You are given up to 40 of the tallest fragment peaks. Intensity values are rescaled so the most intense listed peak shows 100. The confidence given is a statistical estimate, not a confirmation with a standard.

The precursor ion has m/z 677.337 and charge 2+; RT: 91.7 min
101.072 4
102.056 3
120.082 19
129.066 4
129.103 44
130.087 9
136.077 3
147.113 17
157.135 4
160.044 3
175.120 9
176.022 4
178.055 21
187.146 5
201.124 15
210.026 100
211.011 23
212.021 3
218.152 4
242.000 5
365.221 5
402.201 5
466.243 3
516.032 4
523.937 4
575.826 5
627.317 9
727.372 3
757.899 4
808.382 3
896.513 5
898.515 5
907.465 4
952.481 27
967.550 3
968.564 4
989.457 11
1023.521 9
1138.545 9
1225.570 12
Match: KSDAPLDFDFAK
Match confidence: secure
Elemental formula: C62H92N14O20; Intensity explained: 45%; Bonds covered: 8 of 11; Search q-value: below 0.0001; Residues the ladder does not order: P5-D7, F8-D9
Peak assignments:
  147.113 y1
  218.152 y2
  365.221 y3
  627.317 y5
  952.481 y8
  1023.521 y9
  1138.545 y10
  1225.570 y11
  402.201 b4
  727.372 b7
  989.457 b9
  129.103 y1-H2O
  130.087 y1-NH3
  201.124 y2-NH3
  120.082 immonium F

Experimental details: The peptides result from digestion with trypsin. The data come from Q Exactive.